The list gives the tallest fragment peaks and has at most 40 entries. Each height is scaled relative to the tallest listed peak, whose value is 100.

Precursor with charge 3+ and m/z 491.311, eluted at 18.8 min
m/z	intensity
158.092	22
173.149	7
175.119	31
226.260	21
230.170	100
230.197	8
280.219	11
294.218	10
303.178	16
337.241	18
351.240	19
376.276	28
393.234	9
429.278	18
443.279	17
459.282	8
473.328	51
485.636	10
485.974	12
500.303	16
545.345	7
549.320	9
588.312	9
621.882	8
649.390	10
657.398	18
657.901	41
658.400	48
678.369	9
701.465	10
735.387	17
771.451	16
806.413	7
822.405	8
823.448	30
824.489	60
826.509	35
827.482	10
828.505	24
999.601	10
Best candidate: [TMT6plex]-K[TMT6plex]NPSNPK[TMT6plex] [almost certain, 99%]
Modifications: a TMT 6/10/11-plex tag on the N-terminus, a TMT 6/10/11-plex tag on K1 and a TMT 6/10/11-plex tag on K7 | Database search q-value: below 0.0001 | Protein: Transcriptional regulator QRICH1 (QRICH1, Q2TAL8) | Location: 656-662 | Observed mass: 1470.911 Da | Residues whose order the peaks leave open: P3-S4
Assignments:
158.092	22	unassigned
173.149	7	unassigned
175.119	31	unassigned
226.260	21	unassigned
230.170	100	cleaved tag
230.197	8	unassigned
280.219	11	unassigned
294.218	10	b1++
303.178	16	unassigned
337.241	18	unassigned
351.240	19	b2++
376.276	28	y1
393.234	9	unassigned
429.278	18	unassigned
443.279	17	b4++
459.282	8	unassigned
473.328	51	y2
485.636	10	precursor-NH3+++
485.974	12	precursor-NH3+++ isotope
500.303	16	b5++
545.345	7	unassigned
549.320	9	unassigned
588.312	9	unassigned
621.882	8	unassigned
649.390	10	unassigned
657.398	18	unassigned
657.901	41	unassigned
658.400	48	unassigned
678.369	9	unassigned
701.465	10	b2
735.387	17	unassigned
771.451	16	y5
806.413	7	unassigned
822.405	8	unassigned
823.448	30	unassigned
824.489	60	unassigned
826.509	35	unassigned
827.482	10	unassigned
828.505	24	unassigned
999.601	10	b5

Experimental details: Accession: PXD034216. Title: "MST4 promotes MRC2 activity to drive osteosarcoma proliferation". The sample originates from Homo sapiens. Sample conditions: strain: SaOS-2; material: osteosarcoma cells; tmt mix: MST4 overexpression and empty vector control, three replicates each. Digested with trypsin. Note that the data were acquired on Orbitrap Fusion with HCD fragmentation.